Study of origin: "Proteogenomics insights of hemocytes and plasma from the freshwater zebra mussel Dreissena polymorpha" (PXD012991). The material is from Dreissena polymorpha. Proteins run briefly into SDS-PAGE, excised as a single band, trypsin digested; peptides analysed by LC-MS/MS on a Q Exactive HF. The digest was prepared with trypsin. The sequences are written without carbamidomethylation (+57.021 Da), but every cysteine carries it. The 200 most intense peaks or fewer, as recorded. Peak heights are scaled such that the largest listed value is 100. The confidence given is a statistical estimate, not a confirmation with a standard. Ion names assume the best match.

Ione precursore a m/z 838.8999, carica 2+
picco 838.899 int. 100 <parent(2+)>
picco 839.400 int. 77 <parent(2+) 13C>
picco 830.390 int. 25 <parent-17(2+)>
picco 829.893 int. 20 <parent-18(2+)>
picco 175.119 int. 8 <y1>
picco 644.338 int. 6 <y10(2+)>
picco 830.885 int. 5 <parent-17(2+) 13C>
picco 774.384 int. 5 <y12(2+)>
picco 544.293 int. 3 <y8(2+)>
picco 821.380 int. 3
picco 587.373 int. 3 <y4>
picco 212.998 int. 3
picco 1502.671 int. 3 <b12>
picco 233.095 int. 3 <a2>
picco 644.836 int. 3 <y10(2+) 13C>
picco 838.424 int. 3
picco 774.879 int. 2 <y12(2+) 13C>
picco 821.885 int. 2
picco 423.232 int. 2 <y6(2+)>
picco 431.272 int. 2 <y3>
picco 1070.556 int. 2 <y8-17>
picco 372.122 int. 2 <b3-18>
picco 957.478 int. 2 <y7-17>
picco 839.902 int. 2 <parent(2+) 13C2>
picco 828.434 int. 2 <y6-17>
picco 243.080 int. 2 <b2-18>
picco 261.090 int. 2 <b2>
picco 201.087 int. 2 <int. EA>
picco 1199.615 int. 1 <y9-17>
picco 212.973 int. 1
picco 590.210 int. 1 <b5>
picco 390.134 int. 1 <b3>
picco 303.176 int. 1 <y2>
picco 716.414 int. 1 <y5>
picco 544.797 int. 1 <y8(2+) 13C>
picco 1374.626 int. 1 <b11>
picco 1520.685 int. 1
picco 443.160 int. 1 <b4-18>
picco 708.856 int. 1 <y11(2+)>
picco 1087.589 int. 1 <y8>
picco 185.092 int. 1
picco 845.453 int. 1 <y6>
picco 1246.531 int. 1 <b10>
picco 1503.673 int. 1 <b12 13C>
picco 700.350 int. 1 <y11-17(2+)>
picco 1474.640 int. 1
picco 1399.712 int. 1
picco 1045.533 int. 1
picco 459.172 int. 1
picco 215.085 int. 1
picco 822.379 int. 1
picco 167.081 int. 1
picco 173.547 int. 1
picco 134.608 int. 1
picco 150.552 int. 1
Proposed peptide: EMEAELEEERKQR - near certain, 99%
Elemental formula: C67H113N21O27S
Cleavages seen: 10 of 12
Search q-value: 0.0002
Protein match: Myosin motor domain-containing protein (DPMN_026642, A0A9D4RDQ0)
Residues whose order the peaks leave open: A4-E5, L6-E7